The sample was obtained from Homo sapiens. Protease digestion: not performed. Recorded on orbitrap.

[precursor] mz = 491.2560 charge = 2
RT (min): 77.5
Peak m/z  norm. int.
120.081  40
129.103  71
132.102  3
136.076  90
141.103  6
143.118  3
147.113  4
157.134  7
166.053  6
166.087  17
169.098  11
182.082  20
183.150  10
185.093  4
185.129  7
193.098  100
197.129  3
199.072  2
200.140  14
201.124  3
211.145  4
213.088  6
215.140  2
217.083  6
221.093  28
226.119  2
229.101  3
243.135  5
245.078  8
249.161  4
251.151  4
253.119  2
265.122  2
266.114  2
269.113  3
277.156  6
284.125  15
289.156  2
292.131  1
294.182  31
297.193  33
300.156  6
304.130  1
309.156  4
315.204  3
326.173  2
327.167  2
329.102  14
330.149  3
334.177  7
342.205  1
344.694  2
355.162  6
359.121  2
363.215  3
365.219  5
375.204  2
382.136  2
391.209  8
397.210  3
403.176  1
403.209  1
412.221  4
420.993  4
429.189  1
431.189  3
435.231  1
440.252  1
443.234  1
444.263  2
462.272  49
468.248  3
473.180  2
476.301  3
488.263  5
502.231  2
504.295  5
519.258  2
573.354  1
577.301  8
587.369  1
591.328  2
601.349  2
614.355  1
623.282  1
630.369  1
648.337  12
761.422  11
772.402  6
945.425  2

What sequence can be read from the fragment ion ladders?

At charge 2+, a precursor m/z of 491.2560 gives a neutral mass of 980.497 Da.

y series, reading in from the C-terminus, initial value water plus a proton (19.018):
y1 166.087: +147.069 = F
y2 294.182: +128.095 = K
y3 365.219: +71.037 = A
y4 462.272: +97.053 = P
y5 577.301: +115.029 = D
y6 648.337: +71.036 = A
y7 761.422: +113.085 = L/I
Final y -> MH+: 220.08 = a gap that may be G + Y (this step gives no order)

The b-ion series, read from the N-terminus, with a start of 1.007 (one proton):
b2 221.093: +220.086 = a gap that may be G + Y (this step gives no order)
b3 334.177: +113.084 = L/I

Reading, N- to C-terminus: [220.086]LADPAKF (unresolved stretches are given as masses). L is written for L/I.

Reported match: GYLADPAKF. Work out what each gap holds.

220.086: GY, 220.085 by calculation
Total: 980.497 Da calculated, 980.497 Da from the precursor.

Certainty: high
Peak labels:
193.10	a2
136.08	Imm-Y
462.27	y4
120.08	Imm-F
297.19	PAK internal
294.18	y2
221.09	b2
166.09	y1
284.13	ADP internal
200.14	AK internal
648.34	y6
169.10	PA internal
761.42	y7
577.30	y5
157.13	LA-CO internal
185.13	LA internal
334.18	b3
213.09	DP internal
141.10	PA-CO internal
355.16	ADPA internal
300.16	LAD internal
277.16	y2-NH3
365.22	y3
412.22	DPAK internal
185.09	DP-CO internal
397.21	LADP internal
444.26	y4-H2O
502.23	b5-H2O
289.16	y5++